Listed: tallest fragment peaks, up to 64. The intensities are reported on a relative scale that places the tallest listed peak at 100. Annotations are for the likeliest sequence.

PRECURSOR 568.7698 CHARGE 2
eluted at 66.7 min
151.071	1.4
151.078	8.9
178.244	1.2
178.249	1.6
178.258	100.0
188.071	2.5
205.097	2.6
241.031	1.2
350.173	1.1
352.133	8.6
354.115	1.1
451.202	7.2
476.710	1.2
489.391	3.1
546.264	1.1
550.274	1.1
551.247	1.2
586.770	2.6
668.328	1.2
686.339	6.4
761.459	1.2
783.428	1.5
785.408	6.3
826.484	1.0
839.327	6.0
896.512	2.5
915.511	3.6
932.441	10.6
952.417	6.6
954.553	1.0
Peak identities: 205.097: y1, 352.133: y2, 451.202: y3, 550.274: y4, 686.339: b6, 785.408: b7, 932.441: b8, 668.328: b6-H2O
First choice: QTVEEVVM(+15.99)W
ID confidence: confident
Modified residues: oxidation on M8 | Elemental formula: C50H77N11O17S | Theoretical neutral mass: 1135.5220 Da | Error: +2.7 ppm | Cleavages seen: 4 of 8 | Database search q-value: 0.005 | Protein match: E3 ubiquitin-protein ligase AMFR (AMFR, Q9UKV5) | Location: 140-148 | Observed mass: 1135.525 Da

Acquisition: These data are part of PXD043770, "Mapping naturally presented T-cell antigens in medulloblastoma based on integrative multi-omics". The sample under study is from Homo sapiens. The sample: material: brain tumor tissue; clinical group: medulloblastoma; extract: HLA class I immunoprecipitation (W6/32). The workflow contained no protease digestion step. Which instrument and fragmentation? Orbitrap Fusion Lumos and CID.